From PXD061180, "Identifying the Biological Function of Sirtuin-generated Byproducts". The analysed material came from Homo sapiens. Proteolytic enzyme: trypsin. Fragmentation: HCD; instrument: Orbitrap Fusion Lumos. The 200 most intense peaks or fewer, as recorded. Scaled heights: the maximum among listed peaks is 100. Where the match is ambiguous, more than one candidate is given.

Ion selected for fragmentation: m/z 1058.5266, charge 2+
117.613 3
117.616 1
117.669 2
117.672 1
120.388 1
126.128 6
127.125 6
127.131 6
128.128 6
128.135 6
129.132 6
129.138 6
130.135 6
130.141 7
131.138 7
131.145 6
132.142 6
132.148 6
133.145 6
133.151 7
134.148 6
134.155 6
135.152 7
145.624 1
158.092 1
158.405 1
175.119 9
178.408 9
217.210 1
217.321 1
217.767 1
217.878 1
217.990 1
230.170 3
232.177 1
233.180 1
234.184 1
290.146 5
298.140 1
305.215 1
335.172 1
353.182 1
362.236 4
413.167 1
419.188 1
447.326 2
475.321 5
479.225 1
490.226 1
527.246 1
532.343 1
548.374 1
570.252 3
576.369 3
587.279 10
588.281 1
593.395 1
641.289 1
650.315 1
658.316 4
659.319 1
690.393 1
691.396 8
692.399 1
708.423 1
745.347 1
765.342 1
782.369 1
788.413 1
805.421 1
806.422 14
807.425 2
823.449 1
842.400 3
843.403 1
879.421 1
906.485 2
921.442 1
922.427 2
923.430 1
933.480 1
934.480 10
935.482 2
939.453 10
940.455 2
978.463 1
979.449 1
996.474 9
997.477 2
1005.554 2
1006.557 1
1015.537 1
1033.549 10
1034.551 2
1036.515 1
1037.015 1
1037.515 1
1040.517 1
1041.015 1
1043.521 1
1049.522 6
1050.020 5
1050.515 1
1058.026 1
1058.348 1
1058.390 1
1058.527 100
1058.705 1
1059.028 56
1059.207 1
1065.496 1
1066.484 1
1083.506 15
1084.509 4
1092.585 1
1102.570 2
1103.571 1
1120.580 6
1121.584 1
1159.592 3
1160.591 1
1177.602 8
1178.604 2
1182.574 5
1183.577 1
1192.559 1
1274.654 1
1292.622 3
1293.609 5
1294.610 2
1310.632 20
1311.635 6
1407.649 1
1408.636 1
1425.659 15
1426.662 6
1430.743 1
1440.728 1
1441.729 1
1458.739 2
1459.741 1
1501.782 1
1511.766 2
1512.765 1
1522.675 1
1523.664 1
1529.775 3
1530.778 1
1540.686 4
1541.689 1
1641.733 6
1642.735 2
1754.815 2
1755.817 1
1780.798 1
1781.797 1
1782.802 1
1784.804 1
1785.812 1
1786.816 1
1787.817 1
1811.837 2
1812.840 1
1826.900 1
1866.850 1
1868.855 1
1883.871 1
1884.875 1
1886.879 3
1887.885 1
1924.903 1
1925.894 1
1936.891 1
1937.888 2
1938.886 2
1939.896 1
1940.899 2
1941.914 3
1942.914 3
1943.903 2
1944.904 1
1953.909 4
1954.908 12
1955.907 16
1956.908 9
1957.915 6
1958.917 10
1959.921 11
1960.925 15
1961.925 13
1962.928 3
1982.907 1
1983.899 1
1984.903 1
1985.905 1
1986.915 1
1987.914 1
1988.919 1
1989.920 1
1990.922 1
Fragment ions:
mz,ion
1058.527,precursor^2
1059.028,precursor^2 isotope
1310.632,y13
1083.506,y11
1425.659,y14
806.422,b5
587.279,y5
939.453,y9
1033.549,b7
934.480,b6
996.474,y10
175.119,y1
691.396,b4
1177.602,b9
130.141,reporter ion
135.152,reporter ion
131.138,reporter ion
133.151,reporter ion
128.135,reporter ion
129.138,reporter ion
1049.522,precursor-18^2
133.145,reporter ion
130.135,reporter ion
132.148,reporter ion
134.148,reporter ion
131.145,reporter ion
129.132,reporter ion
134.155,reporter ion
1120.580,b8
127.125,reporter ion
1311.635,y13 isotope
1426.662,y14 isotope
126.128,reporter ion
128.128,reporter ion
132.142,reporter ion
127.131,reporter ion
1641.733,y16
1182.574,y12
1293.609,y13-17
290.146,y2
475.321,b2
1050.020,precursor-18^2 isotope
362.236,b1
1540.686,y15
1084.509,y11 isotope
658.316,y6
1529.775,b13
842.400,y8
570.252,y5-17
1159.592,b9-18
576.369,b3
1292.622,y13-18
940.455,y9 isotope
1754.815,y17
997.477,y10 isotope
1102.570,b8-18
1005.554,a7
1642.735,y16 isotope
1458.739,b12
922.427,y9-17
447.326,a2
1511.766,b13-18
1034.551,b7 isotope
1178.604,b9 isotope
906.485,a6
807.425,b5 isotope
935.482,b6 isotope
1294.610,y13-17 isotope
305.215,intact tag
1530.778,b13 isotope
1541.689,y15 isotope
1183.577,y12 isotope
1274.654,b10
1050.515,precursor-18^2 2nd isotope
1121.584,b8 isotope
745.347,y7
1755.817,y17 isotope
692.399,b4 isotope
588.281,y5 isotope
979.449,y10-17
1408.636,y14-17
1440.728,b12-18
921.442,y9-18
1407.649,y14-18
1459.741,b12 isotope
490.226,y4
419.188,y3
1160.591,b9-18 isotope
1523.664,y15-17
1015.537,b7-18
1092.585,a8
413.167,PAED internal
843.403,y8 isotope
1430.743,a12
1512.765,b13-18 isotope
298.140,PAE internal
1501.782,a13
1065.496,y11-18
641.289,y6-17
1066.484,y11-17
353.182,PPSA internal
1826.900,b16
1522.675,y15-18
788.413,b5-18
548.374,a3
1103.571,b8-18 isotope
659.319,y6 isotope
978.463,y10-18
1441.729,b12-18 isotope
923.430,y9-17 isotope
1006.557,a7 isotope
1925.894,b17-17 isotope
1924.903,b17-17
158.092,y1-17
Sequence: [+304.2071]-GLTDDQVSGPPSAPAEDR
Match probability: 0.99
Alternative assignments: none in contention
Mods: a TMTpro tag on the N-terminus
Monoisotopic mass: 2115.0405 Da
Precursor mass error: -0.9 ppm
Backbone bonds with an ion: 17 of 17
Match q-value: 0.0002
Measured neutral mass: 2115.039 Da